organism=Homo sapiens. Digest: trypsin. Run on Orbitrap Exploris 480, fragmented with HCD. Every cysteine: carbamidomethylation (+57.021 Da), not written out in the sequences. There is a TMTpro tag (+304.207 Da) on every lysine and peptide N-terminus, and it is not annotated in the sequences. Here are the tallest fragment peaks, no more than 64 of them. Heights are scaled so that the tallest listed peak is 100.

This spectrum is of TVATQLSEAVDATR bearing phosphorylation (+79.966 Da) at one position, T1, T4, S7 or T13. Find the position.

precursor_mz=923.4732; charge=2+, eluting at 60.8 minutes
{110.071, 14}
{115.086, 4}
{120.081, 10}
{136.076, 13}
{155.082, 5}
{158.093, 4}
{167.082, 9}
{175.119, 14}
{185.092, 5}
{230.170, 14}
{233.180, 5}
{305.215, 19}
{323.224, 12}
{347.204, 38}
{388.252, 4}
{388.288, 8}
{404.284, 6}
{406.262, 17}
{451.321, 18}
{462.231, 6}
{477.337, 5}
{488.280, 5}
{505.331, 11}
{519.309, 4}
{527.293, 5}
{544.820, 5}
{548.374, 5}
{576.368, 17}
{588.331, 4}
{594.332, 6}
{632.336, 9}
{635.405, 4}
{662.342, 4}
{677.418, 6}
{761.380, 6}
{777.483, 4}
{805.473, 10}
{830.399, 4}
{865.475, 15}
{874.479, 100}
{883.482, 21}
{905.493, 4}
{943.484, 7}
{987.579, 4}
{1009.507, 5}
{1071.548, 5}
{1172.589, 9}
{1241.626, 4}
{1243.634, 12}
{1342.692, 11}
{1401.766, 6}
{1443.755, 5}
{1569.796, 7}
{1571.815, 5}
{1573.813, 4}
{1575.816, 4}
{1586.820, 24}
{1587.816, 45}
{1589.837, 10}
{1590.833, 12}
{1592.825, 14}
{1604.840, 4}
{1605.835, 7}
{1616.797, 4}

b4 at 677.418 and b5 at 805.473: consistent with S7, not with T4. b1 at 406.262, b2 at 505.331 and b3 at 576.368: consistent with S7, not with T1. On the basis of y3 at 347.204, y4 at 462.231 and y6 at 632.336, the site that fits is S7, not T13. The modified residue is S7: TVATQLS(+79.97)EAVDATR.

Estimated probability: 0.99
What each peak is: y1-17 158.093; y1 175.119; whole tag 305.215; y3 347.204; b1 406.262; y4 462.231; a2 477.337; b2 505.331; a3 548.374; b3 576.368; y6 632.336; b4 677.418; y7 761.380; a5 777.483; b5 805.473; y8-98 830.399; p-98(2+) 874.479; y9-98 943.484; b7-98 987.579; y10-98 1071.548; y11-98 1172.589; y12-98 1243.634; y13-98 1342.692; b11-98 1401.766